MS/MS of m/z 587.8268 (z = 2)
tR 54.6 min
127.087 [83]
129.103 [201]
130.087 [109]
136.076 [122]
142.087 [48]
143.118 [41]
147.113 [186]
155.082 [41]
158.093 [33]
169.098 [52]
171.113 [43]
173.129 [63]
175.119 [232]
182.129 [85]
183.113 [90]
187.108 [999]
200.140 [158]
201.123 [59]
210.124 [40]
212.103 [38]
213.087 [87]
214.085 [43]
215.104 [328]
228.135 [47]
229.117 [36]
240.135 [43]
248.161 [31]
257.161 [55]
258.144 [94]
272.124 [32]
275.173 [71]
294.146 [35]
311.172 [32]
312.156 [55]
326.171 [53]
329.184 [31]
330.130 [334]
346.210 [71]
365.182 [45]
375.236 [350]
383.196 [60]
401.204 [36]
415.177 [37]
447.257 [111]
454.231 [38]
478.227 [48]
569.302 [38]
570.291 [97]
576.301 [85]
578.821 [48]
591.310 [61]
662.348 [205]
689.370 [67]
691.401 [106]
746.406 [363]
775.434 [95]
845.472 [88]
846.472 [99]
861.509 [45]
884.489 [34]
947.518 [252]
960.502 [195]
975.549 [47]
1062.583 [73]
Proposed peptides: {"QVTAIAISSER": "very high"}
PTMs: none | Molecular formula: C49H87N15O18 | Calculated mass: 1173.6354 Da | Precursor mass error: +3.1 ppm | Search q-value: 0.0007 | Protein's organism: Bombyx mori | Measured neutral mass: 1173.639 Da | Residues whose order the peaks leave open: Q1-V2, S8-E10
Peaks accounted for: y9 (947.518) | y1 (175.119) | y6 (662.348) | a2 (200.140) | y8 (846.472) | y7 (775.434) | y5 (591.310) | b4-NH3 (383.196) | b3-NH3 (312.156) | parent-H2O 2+ (578.821) | y4 (478.227) | b2 (228.135) | b2-H2O (210.124) | y1-NH3 (158.093) | b3-H2O (311.172) | b3 (329.184)
Likely also present: DVDVGLETAQK [z=2] - y1 (147.113) | b2 (215.104) | y2 (275.173) | b3 (330.130) | y3 (346.210) | y4 (447.257) | y5 (576.301) | y7 (746.406) | y8 (845.472) | y9 (960.502)

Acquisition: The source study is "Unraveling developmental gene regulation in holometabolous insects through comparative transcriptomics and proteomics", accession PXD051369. This sample is of Bombyx mori origin. Conditions of this sample: material: whole animal; time: pupa, day 3 post-pupation; stage: pupa. Proteolysis was carried out with trypsin. The fragmentation method was HCD, and the measurements were made on Orbitrap Exploris 480.